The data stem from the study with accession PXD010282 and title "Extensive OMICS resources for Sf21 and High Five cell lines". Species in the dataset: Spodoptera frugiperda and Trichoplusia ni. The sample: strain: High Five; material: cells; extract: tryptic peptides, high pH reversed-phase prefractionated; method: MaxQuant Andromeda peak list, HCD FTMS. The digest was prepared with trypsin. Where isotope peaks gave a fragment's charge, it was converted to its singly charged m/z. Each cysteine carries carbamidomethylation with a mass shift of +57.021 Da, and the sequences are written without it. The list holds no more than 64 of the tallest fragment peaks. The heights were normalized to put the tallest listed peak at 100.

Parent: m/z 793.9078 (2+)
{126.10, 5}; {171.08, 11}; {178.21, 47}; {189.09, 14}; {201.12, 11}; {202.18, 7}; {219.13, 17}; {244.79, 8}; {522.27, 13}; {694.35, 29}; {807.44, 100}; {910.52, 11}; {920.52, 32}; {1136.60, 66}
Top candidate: TPSHVTALLTDMTSL (confidence 90%)
Modified residues: none | Formula: C68H115N17O24S | Error: -0.7 ppm | Matched intensity: 79% | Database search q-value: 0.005 | Protein's organism: Trichoplusia ni | Measured neutral mass: 1585.801 Da | Order taken from the database: T1-V5, T6-A7, T10-D11, M12-T13, S14-L15
Identified fragments:
171.08: int(TS-H2O)
189.09: int(TS)
201.12: y(2)-H2O
219.13: y(2)
522.27: b(5)
694.35: b(7)
807.44: b(8)
920.52: b(9)
1136.60: b(11)